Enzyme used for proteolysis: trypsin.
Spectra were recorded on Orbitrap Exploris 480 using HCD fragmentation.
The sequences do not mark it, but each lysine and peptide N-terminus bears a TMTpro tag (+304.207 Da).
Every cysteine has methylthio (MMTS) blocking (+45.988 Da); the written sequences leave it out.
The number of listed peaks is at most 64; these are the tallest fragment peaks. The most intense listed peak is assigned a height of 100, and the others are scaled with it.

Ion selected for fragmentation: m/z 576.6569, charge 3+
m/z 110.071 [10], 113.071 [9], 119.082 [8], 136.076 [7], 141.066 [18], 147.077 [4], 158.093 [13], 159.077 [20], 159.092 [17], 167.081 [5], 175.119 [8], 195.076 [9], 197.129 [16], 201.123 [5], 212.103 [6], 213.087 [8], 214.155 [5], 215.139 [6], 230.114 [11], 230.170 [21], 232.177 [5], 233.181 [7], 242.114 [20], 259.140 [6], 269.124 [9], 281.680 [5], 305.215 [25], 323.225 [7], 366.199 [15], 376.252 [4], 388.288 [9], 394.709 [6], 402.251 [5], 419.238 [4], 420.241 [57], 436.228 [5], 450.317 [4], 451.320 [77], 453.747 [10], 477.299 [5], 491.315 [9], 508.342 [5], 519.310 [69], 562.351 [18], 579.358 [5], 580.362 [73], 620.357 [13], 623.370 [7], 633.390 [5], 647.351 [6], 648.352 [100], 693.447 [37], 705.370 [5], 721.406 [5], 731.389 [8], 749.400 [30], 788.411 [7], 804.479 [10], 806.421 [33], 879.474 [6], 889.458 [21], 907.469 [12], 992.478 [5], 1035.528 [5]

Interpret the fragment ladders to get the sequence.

The precursor sits at m/z 576.6569 with charge 3+, so the neutral mass is 1726.949 Da.

y ions, from the C-terminus, starting at water plus a proton (19.018):
y1 451.320: +432.302 = K(+304.21)
y2 580.362: +129.042 = E
y3 693.447: +113.085 = L/I
The whole peptide (MH+) lies 1034.51 above the last y ion, matching an unread stretch

b series (read from the N-terminus; start 1.007, a proton):
b1 420.241: +419.234 = D with the terminal +304.21
b2 519.310: +99.069 = V
b3 648.352: +129.042 = E
b4 749.400: +101.048 = T
b5 806.421: +57.021 = G
b6 907.469: +101.048 = T
b7 1035.528: +128.059 = Q
From the last b ion to the whole peptide (MH+, less water): 674.42 = an unread stretch

The match is the peptide DVETGTQLEK. Its calculated mass is 1726.960 Da. The steps do not tell L from I, so the letters chosen there are not shown by the ladders.

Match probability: 99%
Fragment annotation: 141.066: internal TG-H2O, 159.077: internal TG, 212.103: internal TQ-H2O, 230.114: internal TQ, 281.680: y2-H2O 2+, 305.215: cleaved tag, 402.251: y4-H2O 2+, 420.241: b1, 451.320: y1, 491.315: a2, 519.310: b2, 562.351: y2-H2O, 580.362: y2, 620.357: a3, 648.352: b3, 693.447: y3, 721.406: a4, 731.389: b4-H2O, 749.400: b4, 788.411: b5-H2O, 804.479: y4-NH3, 806.421: b5, 879.474: a6, 889.458: b6-H2O, 907.469: b6, 1035.528: b7